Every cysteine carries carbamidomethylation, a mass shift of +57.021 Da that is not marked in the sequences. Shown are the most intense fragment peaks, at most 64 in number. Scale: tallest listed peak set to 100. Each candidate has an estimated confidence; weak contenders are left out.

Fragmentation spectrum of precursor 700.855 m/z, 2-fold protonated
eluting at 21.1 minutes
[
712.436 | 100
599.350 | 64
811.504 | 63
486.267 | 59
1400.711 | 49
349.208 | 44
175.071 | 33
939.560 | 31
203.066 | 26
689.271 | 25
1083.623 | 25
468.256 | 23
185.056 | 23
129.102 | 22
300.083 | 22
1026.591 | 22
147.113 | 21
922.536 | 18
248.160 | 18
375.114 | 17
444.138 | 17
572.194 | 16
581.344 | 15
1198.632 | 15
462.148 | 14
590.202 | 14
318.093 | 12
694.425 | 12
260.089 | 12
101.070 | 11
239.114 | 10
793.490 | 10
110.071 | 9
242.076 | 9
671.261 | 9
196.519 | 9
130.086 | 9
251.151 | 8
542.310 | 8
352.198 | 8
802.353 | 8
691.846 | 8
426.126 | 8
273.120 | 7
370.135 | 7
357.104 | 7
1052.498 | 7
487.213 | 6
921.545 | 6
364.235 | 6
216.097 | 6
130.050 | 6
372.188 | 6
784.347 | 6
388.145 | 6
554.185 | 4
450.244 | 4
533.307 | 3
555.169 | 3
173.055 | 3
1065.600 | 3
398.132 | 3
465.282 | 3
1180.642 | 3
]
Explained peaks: y(1) = 147.11, y(2) = 248.16, y(3) = 349.21, y(4) = 486.27, y(5) = 599.35, y(6) = 712.44, y(7) = 811.50, y(8) = 939.56, y(9) = 1026.59, y(10) = 1083.62, y(10)²⁺ = 542.31, y(11) = 1198.63, b(2) = 203.07, b(3) = 318.09, b(4) = 375.11, b(5) = 462.15, b(6) = 590.20, b(7) = 689.27, b(8) = 802.35, b(10) = 1052.50, y(1)-H2O = 129.10, y(1)-NH3 = 130.09, y(4)-H2O = 468.26, y(5)-H2O = 581.34, y(6)-H2O = 694.43, y(7)-H2O = 793.49, y(8)-H2O = 921.55, y(8)-NH3 = 922.54, y(10)-H2O = 1065.60, y(10)-H2O²⁺ = 533.31, y(11)-H2O = 1180.64, b(2)-H2O = 185.06, b(3)-H2O = 300.08, b(4)-H2O = 357.10, b(5)-H2O = 444.14, b(6)-H2O = 572.19, b(7)-H2O = 671.26, b(8)-H2O = 784.35, a(2) = 175.07, parent-H2O²⁺ = 691.85, int. N[Deamidated]G = 173.06, int. SQ = 216.10, int. HT = 239.11, int. SN[Deamidated]G-H2O = 242.08, int. LH = 251.15, int. SN[Deamidated]G = 260.09, int. GSQ = 273.12, int. LHT = 352.20, int. ILH = 364.24, int. GSQV = 372.19, int. N[Deamidated]GSQ = 388.15, int. ILHT = 465.28, Imm-Q = 101.07, Imm-H = 110.07
Interpretation: DSN[Deamidated]GSQVILHTTK
Probability correct: 0.99
Alternative assignments: -
Elemental formula: C58H97N17O23
Monoisotopic mass: 1399.6943 Da
Intensity explained: 91%
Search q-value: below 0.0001
Species: Sordaria macrospora
Residues whose order the peaks leave open: D1-S2

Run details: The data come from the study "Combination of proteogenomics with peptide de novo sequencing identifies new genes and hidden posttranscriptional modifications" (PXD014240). Sample from Sordaria macrospora. Conditions of this sample: strain: R19027 (wild type); genotype: wild type; genome: PRJNA391581; material: mycelium; time: 7 days; medium: BMM liquid medium; method: trypsin digestion, pH 8. Cleavage enzyme: trypsin.